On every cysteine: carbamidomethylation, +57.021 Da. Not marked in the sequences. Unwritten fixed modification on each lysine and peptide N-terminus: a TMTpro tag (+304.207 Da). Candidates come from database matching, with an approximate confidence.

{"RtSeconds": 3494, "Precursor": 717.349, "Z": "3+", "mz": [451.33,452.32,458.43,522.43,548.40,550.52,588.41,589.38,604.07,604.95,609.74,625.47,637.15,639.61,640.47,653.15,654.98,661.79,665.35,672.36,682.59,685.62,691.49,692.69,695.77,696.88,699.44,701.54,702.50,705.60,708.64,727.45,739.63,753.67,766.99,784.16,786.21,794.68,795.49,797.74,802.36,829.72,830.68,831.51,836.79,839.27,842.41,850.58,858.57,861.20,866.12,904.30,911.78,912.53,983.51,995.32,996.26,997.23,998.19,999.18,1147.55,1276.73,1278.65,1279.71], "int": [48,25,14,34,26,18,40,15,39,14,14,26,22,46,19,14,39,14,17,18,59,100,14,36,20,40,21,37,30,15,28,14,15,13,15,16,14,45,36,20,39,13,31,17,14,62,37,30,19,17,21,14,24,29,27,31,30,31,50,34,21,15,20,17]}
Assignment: DFCDGQCDFLHK
Probability: 90%
Calculated monoisotopic mass: 2149.0218 Da | Matched intensity: 17% | Cleavages seen: 6 of 11 | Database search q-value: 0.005 | Protein match: Zinc finger protein castor homolog 1 (CASZ1, Q86V15) | Position in protein: 1017-1028 | Protein's organism: Homo sapiens | Residues whose order the peaks leave open: F2-C3, G5-F9
Assigned peaks: {"451.33": "y1", "588.41": "y2", "701.54": "y3", "654.98": "y8^2", "866.12": "y11^2", "727.45": "b3", "842.41": "b4", "850.58": "b11^2", "699.44": "a3", "589.38": "y2 iso1"}

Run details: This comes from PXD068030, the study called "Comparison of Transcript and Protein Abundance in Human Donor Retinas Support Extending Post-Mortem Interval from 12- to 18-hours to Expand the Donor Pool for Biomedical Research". The sample was taken from Homo sapiens. The sample: material: retina (macular punch inferior to fovea); mixed in multiplex: post-mortem interval 12 h and 18 h, 7 donors; fraction: high pH fraction 24% acetonitrile. Digested with trypsin. The instrument was Orbitrap Eclipse, and the fragmentation method was CID. Fragment m/z values are accurate only to about 0.5.